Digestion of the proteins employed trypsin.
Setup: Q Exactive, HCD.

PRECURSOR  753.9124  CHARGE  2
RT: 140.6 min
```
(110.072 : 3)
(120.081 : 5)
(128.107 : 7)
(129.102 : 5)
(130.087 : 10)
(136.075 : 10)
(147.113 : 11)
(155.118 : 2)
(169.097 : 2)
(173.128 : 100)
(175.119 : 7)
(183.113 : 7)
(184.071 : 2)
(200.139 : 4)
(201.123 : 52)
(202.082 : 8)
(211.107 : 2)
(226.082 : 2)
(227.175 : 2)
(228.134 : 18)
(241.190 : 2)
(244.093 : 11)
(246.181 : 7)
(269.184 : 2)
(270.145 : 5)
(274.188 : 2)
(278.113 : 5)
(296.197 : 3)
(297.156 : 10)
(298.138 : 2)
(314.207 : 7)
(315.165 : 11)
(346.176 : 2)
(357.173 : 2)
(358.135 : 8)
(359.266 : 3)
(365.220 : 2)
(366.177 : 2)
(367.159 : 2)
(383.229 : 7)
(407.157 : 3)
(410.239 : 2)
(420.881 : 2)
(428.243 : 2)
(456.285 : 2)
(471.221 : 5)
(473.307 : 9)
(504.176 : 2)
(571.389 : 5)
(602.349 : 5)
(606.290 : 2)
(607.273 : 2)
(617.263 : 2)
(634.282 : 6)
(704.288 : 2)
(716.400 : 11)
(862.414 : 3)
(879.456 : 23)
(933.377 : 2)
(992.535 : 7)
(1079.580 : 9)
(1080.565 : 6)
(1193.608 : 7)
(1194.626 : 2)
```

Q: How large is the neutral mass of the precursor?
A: 1505.810 Da. Working: subtract the proton mass 1.00728 from the m/z, then multiply by 2.

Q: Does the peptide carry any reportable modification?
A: No, none.

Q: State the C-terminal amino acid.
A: Lysine, written K.

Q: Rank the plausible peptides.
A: SILNSLYNENLVK
Reliability: 0.99

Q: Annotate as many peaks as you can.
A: 129.10 is y1-18; 130.09 is y1-17; 136.08 is Imm-Y; 147.11 is y1; 173.13 is a2; 183.11 is b2-18; 184.07 is int NS-18; 200.14 is int LN-28; 201.12 is b2; 202.08 is int NS; 226.08 is int NE-18; 227.18 is int IL; 228.13 is int LN; 244.09 is int NE; 246.18 is y2; 278.11 is int YN; 296.20 is b3-18; 297.16 is int LNS-18; 314.21 is b3; 315.17 is int LNS; 358.14 is int NEN; 359.27 is y3; 407.16 is int YNE; 410.24 is b4-18; 456.29 is y4-17; 471.22 is int NENL; 473.31 is y4; 602.35 is y5; 716.40 is y6; 879.46 is y7; 992.54 is y8; 1079.58 is y9; 1193.61 is y10

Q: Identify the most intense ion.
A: For m/z 173.128, the assignment is a2: the first 2 residues (SI), charge 1+, minus CO.

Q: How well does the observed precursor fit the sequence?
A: By calculation the m/z is 753.9118, which means an error of +0.9 ppm.

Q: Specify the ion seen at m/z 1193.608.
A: That peak, m/z 1193.608, is y10: the last 10 residues (NSLYNENLVK), charge 1+.